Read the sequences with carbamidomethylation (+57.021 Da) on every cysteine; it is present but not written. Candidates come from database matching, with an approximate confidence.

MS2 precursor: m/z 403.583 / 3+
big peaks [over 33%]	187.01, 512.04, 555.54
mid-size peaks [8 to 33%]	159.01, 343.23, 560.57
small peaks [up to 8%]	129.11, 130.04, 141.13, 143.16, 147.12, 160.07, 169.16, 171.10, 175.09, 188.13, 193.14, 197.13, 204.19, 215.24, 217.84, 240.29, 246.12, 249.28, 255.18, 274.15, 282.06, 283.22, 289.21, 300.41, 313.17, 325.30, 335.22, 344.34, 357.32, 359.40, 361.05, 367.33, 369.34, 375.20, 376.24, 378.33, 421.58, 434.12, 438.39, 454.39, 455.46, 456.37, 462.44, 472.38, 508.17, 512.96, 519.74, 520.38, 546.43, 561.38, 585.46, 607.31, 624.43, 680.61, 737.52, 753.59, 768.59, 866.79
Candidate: VSIRPALEPVK
Confidence: 99%
Matched intensity: 66%; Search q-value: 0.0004; Residues the ladder does not order: I3-R4, P5-A6, P9-V10
Peak annotations:
y1 147.12
y3 343.23
y4 472.38
y5 585.46
y7 753.59
y9^2 512.04
y10^2 555.54
b2 187.01
b7^2 369.34
y4-H2O 454.39
a2 159.01

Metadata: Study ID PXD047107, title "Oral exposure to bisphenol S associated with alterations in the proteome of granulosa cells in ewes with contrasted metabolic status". The biological source of the sample is Ovis aries. Sample conditions: strain: Ile-de-France; material: granulosa cells from preovulatory follicles; fraction: gel band 3. The proteins had been digested by trypsin. The mass spectrometer was LTQ Orbitrap Velos. Fragment m/z values are accurate only to about 0.5.